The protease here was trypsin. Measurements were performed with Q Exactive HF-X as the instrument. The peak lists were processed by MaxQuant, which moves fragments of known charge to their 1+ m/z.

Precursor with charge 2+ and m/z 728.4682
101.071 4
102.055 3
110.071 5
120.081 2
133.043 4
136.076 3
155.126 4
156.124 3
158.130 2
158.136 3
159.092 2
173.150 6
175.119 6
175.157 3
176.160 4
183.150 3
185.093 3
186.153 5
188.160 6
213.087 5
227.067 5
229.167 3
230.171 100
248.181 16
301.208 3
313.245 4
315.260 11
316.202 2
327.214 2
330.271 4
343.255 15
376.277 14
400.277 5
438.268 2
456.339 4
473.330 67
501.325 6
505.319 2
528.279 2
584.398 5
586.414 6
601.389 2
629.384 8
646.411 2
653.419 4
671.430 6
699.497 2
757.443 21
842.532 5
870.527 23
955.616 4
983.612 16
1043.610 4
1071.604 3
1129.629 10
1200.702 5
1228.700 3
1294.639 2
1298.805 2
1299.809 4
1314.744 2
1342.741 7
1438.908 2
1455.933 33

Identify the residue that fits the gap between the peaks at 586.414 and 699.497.
For a gap of 113.083, the match is leucine or isoleucine (L/I), with residue mass 113.084.

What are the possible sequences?
(+229.16)-LGTQQLIPK(+229.16)
Probability correct: 99%

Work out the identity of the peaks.
| m/z | ion |
|---|---|
| 101.071 | Imm-Q |
| 230.171 | intact tag |
| 315.260 | a_1 |
| 343.255 | b_1 |
| 376.277 | y_1 |
| 400.277 | b_2 |
| 473.330 | y_2 |
| 501.325 | b_3 |
| 586.414 | y_3 |
| 601.389 | a_4 |
| 629.384 | b_4 |
| 699.497 | y_4 |
| 757.443 | b_5 |
| 842.532 | a_6 |
| 870.527 | b_6 |
| 955.616 | y_6 |
| 983.612 | b_7 |
| 1455.933 | prec |